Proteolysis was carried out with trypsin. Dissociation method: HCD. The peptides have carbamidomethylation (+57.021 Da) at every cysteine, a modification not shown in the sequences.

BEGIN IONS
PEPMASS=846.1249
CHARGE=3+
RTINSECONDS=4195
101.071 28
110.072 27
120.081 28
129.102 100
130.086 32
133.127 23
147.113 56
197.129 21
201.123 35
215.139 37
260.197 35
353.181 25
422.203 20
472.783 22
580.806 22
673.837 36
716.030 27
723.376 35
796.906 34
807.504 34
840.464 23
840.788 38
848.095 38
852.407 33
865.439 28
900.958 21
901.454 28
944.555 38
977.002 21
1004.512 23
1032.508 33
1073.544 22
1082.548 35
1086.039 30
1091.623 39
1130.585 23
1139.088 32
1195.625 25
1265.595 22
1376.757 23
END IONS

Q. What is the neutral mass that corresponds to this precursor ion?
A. It is 2535.353 Da, since (m/z − 1.00728) × 3 gives that value.

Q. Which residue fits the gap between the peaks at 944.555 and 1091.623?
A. Between the peaks lies a gap of 147.068, matching phenylalanine (F), for which the residue mass is 147.068.

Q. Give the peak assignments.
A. {"129.102": "y1-H2O", "147.113": "y1", "1091.623": "y9", "944.555": "y8", "673.837": "b11^2", "201.123": "int(LS)", "723.376": "b12^2", "1082.548": "b18^2", "260.197": "y2", "807.504": "y7", "796.906": "b13^2", "1032.508": "b8", "130.086": "y1-NH3", "1139.088": "b19^2", "901.454": "b15^2 iso1", "120.081": "immonium F", "865.439": "b14^2", "110.072": "immonium H", "1195.625": "b20^2", "1130.585": "b19-NH3^2", "1376.757": "y12", "1004.512": "a8", "472.783": "y8^2", "580.806": "b9^2", "1073.544": "b18-H2O^2", "900.958": "b15^2"}

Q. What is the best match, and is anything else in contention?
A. FKEREENVKADVFHAYLSLLK, near certain

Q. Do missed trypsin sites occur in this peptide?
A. 3; cleavage was missed after K2, R4 and K9.